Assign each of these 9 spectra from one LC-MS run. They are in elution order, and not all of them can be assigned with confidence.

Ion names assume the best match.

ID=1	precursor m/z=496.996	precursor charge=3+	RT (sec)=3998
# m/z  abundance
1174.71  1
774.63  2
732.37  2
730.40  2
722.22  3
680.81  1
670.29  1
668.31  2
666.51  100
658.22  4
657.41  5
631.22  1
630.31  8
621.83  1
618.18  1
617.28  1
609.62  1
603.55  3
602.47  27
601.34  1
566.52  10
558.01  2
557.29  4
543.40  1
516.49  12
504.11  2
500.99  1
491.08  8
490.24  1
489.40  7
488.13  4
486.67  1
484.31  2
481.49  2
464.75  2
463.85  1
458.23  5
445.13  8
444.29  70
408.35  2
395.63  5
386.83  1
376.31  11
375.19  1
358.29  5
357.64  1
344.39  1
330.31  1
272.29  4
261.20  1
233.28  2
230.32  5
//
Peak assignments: -
Match: unknown

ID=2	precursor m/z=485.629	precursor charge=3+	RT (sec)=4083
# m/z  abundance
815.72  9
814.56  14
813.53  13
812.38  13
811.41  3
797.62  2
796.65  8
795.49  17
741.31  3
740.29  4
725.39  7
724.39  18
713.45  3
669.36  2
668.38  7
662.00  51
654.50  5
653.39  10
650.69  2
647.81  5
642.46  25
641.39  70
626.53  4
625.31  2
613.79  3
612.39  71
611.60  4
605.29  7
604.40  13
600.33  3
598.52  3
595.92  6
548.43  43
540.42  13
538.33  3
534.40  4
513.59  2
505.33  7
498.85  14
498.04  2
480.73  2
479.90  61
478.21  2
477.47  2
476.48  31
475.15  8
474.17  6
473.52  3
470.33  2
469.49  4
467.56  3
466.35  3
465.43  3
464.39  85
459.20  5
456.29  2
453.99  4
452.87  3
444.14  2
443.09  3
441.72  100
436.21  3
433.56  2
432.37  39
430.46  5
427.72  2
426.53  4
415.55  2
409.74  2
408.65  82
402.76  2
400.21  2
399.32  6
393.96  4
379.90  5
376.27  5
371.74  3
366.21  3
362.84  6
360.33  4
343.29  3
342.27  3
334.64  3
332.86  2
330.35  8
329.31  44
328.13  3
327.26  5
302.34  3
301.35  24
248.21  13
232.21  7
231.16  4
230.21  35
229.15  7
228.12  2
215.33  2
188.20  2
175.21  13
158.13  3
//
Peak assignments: -
Match: none found

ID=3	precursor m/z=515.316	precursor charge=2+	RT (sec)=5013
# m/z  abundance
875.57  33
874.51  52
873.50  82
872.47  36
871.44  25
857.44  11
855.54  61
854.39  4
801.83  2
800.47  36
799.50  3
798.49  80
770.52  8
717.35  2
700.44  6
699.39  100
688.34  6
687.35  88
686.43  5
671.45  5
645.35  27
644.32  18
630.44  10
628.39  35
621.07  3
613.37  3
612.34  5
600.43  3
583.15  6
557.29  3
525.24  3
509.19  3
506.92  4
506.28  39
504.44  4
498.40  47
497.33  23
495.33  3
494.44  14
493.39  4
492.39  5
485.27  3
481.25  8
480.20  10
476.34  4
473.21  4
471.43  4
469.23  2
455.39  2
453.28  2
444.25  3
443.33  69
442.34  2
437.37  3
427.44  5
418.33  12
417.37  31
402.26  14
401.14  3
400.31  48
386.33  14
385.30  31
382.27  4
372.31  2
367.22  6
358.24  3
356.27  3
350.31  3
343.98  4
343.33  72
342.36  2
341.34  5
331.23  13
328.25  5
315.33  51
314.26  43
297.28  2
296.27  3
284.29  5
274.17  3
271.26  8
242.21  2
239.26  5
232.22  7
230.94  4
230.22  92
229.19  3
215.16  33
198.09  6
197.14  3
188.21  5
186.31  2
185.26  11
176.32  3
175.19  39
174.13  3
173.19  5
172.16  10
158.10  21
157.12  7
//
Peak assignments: 157.12: y1-H2O, 158.10: y1-NH3, 175.19: y1, 232.22: y2, 315.33: a1, 331.23: y3, 343.33: b1, 372.31: a2, 382.27: b2-H2O, 400.31: b2, 401.14: b2 isotope, 402.26: y4, 497.33: b3-H2O, 506.28: precursor-H2O 2+, 612.34: y6-H2O, 628.39: b4, 630.44: y6, 687.35: y7, 688.34: y7 isotope, 699.39: b5, 700.44: b5 isotope, 798.49: b6, 799.50: b6 isotope, 855.54: b7
Match: [TMT6plex]-IGDLAVGR - 75%

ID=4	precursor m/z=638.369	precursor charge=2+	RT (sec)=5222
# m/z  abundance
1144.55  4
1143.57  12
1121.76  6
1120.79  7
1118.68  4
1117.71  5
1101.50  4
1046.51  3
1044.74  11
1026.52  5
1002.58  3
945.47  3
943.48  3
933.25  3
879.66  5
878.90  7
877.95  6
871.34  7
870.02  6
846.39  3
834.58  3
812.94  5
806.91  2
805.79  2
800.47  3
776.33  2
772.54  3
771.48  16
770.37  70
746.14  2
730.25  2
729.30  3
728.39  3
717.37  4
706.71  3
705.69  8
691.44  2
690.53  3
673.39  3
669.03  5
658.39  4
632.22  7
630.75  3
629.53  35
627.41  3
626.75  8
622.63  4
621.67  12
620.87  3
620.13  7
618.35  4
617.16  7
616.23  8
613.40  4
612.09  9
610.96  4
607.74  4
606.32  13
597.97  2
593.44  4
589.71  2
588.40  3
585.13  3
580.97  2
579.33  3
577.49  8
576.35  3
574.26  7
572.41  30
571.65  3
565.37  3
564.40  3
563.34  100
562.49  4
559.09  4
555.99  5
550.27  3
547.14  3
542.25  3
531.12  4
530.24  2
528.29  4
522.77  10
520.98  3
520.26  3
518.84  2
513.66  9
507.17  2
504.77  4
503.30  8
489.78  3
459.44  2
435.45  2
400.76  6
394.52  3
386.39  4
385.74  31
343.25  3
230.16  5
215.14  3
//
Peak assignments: 629.53: precursor-H2O 2+, 658.39: b4, 717.37: y7, 800.47: b6, 846.39: y8, 945.47: y9, 1002.58: b8, 1101.50: b9
Match: [TMT6plex]-TVEVAAAMVR - 90%
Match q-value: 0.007

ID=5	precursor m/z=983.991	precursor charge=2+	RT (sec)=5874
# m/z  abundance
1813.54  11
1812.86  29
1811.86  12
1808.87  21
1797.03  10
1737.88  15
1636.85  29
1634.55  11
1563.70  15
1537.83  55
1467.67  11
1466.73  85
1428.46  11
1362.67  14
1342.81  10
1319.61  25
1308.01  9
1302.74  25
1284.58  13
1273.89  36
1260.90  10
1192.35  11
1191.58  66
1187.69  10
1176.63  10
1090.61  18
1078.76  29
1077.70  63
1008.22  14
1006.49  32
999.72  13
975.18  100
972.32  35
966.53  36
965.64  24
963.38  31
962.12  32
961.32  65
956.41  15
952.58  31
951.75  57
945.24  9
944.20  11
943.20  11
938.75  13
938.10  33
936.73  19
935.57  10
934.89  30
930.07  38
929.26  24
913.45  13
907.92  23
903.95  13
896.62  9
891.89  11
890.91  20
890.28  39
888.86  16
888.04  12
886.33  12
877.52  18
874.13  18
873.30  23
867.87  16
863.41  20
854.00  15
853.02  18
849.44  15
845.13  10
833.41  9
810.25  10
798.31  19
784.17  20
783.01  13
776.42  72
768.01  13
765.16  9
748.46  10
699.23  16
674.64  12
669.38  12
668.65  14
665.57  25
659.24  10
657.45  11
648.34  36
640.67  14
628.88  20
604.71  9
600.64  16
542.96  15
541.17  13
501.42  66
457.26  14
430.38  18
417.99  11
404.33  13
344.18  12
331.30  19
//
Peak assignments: -
Match: no reliable match

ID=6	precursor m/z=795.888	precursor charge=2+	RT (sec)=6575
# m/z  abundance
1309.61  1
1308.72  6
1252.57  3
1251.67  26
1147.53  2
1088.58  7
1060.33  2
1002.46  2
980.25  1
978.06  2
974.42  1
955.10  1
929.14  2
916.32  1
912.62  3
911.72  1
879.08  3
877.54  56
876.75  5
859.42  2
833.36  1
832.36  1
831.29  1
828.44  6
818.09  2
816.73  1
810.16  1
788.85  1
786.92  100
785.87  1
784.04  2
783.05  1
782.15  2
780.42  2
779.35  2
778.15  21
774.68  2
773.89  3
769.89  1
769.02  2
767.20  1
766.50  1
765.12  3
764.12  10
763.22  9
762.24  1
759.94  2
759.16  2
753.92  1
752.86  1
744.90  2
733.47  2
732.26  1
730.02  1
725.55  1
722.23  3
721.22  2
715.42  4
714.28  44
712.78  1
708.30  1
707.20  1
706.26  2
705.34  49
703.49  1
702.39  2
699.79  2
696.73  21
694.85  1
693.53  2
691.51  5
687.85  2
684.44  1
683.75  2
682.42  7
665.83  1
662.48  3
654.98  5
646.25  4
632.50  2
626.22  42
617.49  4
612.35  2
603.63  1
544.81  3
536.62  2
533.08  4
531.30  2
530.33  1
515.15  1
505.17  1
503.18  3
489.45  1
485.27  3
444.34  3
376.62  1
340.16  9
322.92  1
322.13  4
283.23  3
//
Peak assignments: -
Match: unassigned

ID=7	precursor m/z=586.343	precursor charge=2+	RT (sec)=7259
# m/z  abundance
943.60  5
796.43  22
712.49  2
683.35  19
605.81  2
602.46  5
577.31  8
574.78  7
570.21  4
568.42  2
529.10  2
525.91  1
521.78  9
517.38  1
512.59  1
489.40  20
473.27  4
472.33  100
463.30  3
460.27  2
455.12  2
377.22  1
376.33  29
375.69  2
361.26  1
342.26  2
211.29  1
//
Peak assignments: 376.33: y1, 377.22: y1 isotope, 463.30: y6-H2O 2+, 472.33: y6 2+, 489.40: y2, 521.78: y7 2+, 570.21: b5, 577.31: precursor-H2O 2+, 602.46: y3, 683.35: b6, 796.43: b7, 943.60: y6
Match: [Acetyl]-SVPDELLK[TMT6plex] - 95%
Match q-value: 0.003

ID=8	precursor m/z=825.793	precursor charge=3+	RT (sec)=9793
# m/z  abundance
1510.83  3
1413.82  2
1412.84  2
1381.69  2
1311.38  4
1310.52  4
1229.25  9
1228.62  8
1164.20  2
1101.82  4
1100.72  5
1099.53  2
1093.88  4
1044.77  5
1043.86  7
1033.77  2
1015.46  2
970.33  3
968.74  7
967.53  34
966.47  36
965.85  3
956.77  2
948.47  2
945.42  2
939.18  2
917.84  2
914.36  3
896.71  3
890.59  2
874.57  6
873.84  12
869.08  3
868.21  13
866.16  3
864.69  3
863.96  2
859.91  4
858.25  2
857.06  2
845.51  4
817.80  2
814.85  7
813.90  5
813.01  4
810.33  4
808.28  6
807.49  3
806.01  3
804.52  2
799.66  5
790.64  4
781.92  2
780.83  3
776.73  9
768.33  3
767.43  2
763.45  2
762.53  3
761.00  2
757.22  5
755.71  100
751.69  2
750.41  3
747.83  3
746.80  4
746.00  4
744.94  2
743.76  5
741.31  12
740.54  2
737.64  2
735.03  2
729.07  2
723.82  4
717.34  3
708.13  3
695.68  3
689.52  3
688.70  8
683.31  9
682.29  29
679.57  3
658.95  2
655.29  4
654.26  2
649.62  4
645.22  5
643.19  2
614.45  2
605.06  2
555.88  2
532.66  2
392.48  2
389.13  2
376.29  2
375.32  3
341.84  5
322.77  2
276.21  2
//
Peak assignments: 654.26: b4, 741.31: b5, 755.71: y14 2+, 762.53: y6, 868.21: y16 2+, 966.47: b7, 1412.84: y13, 1413.82: y13 isotope
Match: [TMT6plex]-GFGYSPQPPQSGPALLFLLTR - 90%
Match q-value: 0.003

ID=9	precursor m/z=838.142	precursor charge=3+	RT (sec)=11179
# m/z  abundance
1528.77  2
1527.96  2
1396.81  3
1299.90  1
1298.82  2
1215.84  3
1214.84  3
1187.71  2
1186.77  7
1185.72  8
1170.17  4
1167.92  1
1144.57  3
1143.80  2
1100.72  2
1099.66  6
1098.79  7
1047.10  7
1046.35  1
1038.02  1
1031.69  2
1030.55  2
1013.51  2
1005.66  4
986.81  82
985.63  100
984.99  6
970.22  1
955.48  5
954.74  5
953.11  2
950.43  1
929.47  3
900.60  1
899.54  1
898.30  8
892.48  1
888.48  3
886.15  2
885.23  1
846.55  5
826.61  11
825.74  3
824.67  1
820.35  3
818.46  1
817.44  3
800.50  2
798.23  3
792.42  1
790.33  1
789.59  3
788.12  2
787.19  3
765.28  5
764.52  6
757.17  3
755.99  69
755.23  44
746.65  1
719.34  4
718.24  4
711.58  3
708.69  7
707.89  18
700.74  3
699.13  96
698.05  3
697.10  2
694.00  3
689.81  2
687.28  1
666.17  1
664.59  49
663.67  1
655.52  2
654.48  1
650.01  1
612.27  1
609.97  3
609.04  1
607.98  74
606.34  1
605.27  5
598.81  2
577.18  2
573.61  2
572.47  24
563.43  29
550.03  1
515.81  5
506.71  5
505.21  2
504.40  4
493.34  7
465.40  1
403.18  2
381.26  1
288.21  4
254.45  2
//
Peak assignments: 288.21: y2, 515.81: b7 2+, 563.43: b8-H2O 2+, 572.47: b8 2+, 607.98: b9 2+, 664.59: b10 2+, 699.13: b11-H2O 2+, 707.89: b11 2+, 800.50: y8, 1030.55: b7, 1031.69: b7 isotope, 1098.79: y11, 1143.80: b8, 1185.72: y12, 1186.77: y12 isotope, 1214.84: b9, 1215.84: b9 isotope, 1298.82: y13, 1299.90: y13 isotope, 1396.81: b11-H2O
Match: [TMT6plex]-LLASMRELAISGIQSPDAAALR - 45%; else [TMT6plex]-LLASMRELAISIGQSPDAAALR - 10%

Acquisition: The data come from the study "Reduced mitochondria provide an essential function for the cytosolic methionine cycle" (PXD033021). The sample analysed here came from Paratrimastix pyriformis. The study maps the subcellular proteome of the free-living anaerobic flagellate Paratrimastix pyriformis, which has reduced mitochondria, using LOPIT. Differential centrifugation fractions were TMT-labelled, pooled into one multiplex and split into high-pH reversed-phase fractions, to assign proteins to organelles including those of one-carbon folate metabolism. Conditions of this sample: material: cells; tmt channels: differential centrifugation subcellular fractions (LOPIT). The proteins were cleaved with trypsin. The instrument was Orbitrap Fusion, and the fragmentation method was CID. Fragments were measured at unit resolution, so match them within 0.5 m/z.